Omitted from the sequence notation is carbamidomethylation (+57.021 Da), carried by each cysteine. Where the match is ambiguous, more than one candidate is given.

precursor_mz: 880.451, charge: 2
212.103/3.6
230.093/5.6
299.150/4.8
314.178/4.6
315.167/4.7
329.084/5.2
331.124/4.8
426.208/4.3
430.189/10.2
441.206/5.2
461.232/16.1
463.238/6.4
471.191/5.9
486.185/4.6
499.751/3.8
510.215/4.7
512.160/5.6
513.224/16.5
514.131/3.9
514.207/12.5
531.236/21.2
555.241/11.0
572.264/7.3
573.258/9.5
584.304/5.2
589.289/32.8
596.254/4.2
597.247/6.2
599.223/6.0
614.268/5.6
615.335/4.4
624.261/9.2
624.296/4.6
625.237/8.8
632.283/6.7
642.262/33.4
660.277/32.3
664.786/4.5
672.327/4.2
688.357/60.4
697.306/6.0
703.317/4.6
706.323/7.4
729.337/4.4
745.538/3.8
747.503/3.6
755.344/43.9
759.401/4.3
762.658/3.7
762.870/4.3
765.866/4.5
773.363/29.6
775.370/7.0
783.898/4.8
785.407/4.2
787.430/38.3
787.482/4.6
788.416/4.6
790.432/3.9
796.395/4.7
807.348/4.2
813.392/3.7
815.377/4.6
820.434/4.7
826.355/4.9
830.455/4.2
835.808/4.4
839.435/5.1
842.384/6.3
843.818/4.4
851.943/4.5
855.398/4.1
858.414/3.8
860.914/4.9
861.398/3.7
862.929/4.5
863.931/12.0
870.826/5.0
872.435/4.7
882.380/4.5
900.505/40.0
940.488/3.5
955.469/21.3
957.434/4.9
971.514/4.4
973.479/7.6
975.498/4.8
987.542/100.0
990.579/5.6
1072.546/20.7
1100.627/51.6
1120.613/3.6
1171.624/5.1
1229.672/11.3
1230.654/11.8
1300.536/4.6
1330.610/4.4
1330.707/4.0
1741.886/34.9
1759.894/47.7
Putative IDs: {"SLDNTELSLVVQEQGK": "99%"}
Calculated monoisotopic mass: 1758.9000 Da
Intensity explained: 64%
Bond coverage: 9 of 15
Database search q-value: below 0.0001
Peak annotations: y3-H2O (314.178); y3-NH3 (315.167); internal DNT (331.124); b4 (430.189); y4 (461.232); b5-H2O (513.224); b5-NH3 (514.207); b5 (531.236); y5-NH3 (572.264); y5 (589.289); y11 2+ (615.335); a6 (632.283); b6-H2O (642.262); b6 (660.277); y6 (688.357); b7-H2O (755.344); b7 (773.363); y7 (787.430); b8-H2O (842.384); y8 (900.505); b9-H2O (955.469); b9 (973.479); y9 (987.542); b10 (1072.546); y10 (1100.627); b11 (1171.624); y11 (1229.672); y12 (1330.707); precursor (1759.894)

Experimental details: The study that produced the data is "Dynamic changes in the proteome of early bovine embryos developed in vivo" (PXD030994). Derived from Bos taurus. Enzymatic digestion was performed using trypsin. Source instrument: timsTOF Pro.